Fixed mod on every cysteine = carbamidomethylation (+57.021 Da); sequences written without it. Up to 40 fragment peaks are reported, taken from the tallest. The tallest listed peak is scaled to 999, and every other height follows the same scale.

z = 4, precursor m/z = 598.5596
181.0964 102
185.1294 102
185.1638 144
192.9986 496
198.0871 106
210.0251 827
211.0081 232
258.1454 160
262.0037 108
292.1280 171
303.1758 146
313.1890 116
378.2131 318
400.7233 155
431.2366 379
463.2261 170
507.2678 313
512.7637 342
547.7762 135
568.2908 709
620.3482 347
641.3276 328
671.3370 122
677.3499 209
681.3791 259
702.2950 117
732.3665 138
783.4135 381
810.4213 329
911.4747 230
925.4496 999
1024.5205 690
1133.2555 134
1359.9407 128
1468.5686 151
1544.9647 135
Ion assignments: 925.4496 is y7, 568.2908 is y4, 1024.5205 is y8, 783.4135 is b7, 431.2366 is y3, 620.3482 is b6, 512.7637 is y8++, 810.4213 is y6, 641.3276 is y11++, 507.2678 is b5, 681.3791 is y5, 911.4747 is b8, 292.1280 is internal YQ, 463.2261 is y7++, 258.1454 is internal SGI, 303.1758 is y2, 732.3665 is y13-NH3++, 313.1890 is b3, 185.1294 is b2
ID: LAQHGLYQQASGIVDELHQQR
How sure: 0.99
Molecular formula: C103H163N33O33
Precursor mass error: +0.1 ppm
Share of listed intensity explained: 64%
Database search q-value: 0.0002
Precursor neutral mass: 2390.209 Da

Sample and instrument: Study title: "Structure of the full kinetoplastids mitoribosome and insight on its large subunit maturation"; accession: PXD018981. Organisms in this study: Leishmania tarentolae and Trypanosoma cruzi cruzi. The proteins underwent trypsin digestion. The peptides were measured on Q Exactive.